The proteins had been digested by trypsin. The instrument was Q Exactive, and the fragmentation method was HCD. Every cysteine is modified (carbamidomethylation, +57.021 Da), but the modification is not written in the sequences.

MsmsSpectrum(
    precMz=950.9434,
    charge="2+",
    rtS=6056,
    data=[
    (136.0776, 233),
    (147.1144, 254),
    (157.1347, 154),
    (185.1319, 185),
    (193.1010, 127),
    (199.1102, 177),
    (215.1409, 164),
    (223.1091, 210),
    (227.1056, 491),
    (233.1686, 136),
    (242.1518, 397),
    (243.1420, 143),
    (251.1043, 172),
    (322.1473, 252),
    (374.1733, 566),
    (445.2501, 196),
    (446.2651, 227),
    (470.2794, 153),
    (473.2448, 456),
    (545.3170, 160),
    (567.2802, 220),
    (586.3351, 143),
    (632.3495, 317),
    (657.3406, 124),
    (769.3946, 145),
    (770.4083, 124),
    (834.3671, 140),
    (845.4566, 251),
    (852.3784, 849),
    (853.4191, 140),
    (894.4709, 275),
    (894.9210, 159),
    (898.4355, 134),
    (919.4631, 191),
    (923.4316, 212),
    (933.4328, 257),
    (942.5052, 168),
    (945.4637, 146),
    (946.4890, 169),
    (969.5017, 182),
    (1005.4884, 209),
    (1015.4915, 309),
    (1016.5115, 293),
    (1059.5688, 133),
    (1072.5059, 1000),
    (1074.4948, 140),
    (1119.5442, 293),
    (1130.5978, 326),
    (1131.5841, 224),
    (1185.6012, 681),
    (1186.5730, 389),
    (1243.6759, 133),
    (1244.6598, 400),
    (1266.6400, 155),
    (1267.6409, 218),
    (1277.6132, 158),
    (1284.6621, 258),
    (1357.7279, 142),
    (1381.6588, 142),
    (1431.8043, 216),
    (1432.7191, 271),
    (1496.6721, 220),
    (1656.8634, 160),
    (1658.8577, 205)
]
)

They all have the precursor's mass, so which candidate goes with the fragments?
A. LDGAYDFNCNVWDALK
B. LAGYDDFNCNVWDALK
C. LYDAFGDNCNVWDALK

B, LAGYDDFNCNVWDALK.

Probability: 0.99
Peak assignments: 136.0776: immonium Y, 147.1144: y1, 157.1347: a2, 185.1319: b2, 242.1518: b3, 446.2651: y4, 632.3495: y5, 845.4566: y7, 1005.4884: y8, 1119.5442: y9, 1381.6588: y11, 1496.6721: y12